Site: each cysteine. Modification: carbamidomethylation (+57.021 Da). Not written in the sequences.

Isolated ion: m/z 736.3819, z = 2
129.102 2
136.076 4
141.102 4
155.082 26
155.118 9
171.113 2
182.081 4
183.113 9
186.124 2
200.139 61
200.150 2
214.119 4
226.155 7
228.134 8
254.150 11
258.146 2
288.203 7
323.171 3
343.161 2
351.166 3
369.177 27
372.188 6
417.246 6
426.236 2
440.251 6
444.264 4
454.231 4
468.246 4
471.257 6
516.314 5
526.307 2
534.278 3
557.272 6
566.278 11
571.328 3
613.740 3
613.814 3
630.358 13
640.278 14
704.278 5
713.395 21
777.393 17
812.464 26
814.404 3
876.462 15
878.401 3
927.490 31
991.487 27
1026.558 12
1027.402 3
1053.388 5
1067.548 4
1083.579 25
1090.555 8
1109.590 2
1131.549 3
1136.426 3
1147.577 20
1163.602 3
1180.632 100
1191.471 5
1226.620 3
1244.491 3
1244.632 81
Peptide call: NIPGVDVM(+15.99)NVERL 99%
Formula: C62H106N18O21S
Share of listed intensity explained: 73%
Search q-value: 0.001
From protein: Large ribosomal subunit protein uL4 (rpl-4, O02056)
Taxon: Caenorhabditis elegans
Precursor neutral mass: 1470.749 Da
Annotation:
a2: 200.139
b2: 228.134
internal PGV: 254.150
y2: 288.203
internal NVE: 343.161
internal PGVD: 369.177
y3: 417.246
internal PGVDV: 468.246
y4: 516.314
y11-H2O(2+): 613.814
y5: 630.358
y6-CH4SO: 713.395
y6: 777.393
y7-CH4SO: 812.464
y7: 876.462
y8-CH4SO: 927.490
y8: 991.487
y9-CH4SO: 1026.558
y10-CH4SO: 1083.579
y9: 1090.555
y10: 1147.577
y11-CH4SO: 1180.632
y11-H2O: 1226.620
y11: 1244.632

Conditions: The biological material was derived from Caenorhabditis elegans. Sample details: strain: syp-4::ha(ie29); gfp::cosa-1(meIs8); genotype: HA-tagged SYP-4, GFP-tagged COSA-1; material: meiotic nuclei from germline; time: young adult (48 hours after L1); medium: peptone-enriched nematode growth medium with E. coli OP50; treatment: bait: anti-HA antibody (SYP-4::HA); extract: anti-HA immunoprecipitation, in-gel digestion. Protease used: chymotrypsin.